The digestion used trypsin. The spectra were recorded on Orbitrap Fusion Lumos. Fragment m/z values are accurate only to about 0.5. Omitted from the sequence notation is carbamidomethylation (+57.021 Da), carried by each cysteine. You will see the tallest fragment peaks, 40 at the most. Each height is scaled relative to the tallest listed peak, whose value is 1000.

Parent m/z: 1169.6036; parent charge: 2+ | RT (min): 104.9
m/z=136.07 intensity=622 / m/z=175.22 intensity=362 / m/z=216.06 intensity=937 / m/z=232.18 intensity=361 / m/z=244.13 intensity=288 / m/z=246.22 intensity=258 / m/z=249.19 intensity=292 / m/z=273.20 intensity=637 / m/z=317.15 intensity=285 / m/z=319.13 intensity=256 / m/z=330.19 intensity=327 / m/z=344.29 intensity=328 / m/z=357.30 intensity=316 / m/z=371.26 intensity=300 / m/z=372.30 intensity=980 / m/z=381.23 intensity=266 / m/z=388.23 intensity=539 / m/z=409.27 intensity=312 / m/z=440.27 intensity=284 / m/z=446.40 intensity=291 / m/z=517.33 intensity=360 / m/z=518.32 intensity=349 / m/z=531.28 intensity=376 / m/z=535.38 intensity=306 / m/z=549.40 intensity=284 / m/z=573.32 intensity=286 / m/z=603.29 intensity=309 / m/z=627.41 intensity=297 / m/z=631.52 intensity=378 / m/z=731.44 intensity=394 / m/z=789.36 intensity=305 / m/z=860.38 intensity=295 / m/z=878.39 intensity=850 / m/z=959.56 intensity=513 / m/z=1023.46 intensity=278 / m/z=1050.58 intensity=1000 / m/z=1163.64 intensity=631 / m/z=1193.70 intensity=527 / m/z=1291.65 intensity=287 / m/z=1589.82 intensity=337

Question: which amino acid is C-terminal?
That is arginine (R).

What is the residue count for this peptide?
It contains 22 residues.

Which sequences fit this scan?
NTGVYLTGLQQLGDFTLEAAAR - secure, 99%

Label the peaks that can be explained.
[(136.07, "Y immonium"), (175.22, "y1"), (216.06, "b2"), (246.22, "y2"), (273.20, "b3"), (317.15, "y3"), (371.26, "y4-NH3"), (372.30, "b4"), (388.23, "y4"), (517.33, "y5"), (535.38, "b5"), (573.32, "y11-H2O++"), (731.44, "y7"), (789.36, "b8-NH3"), (878.39, "y8"), (1050.58, "y10"), (1163.64, "y11"), (1291.65, "y12"), (1589.82, "y15")]

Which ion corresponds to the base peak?
m/z 1050.58 is labelled y10, which refers to the last 10 residues (GDFTLEAAAR), charge 1+.

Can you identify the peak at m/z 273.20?
The signal at m/z 273.20 is annotated b3: the first 3 residues (NTG), charge 1+.

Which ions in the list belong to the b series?
b2, b3, b4 and b5.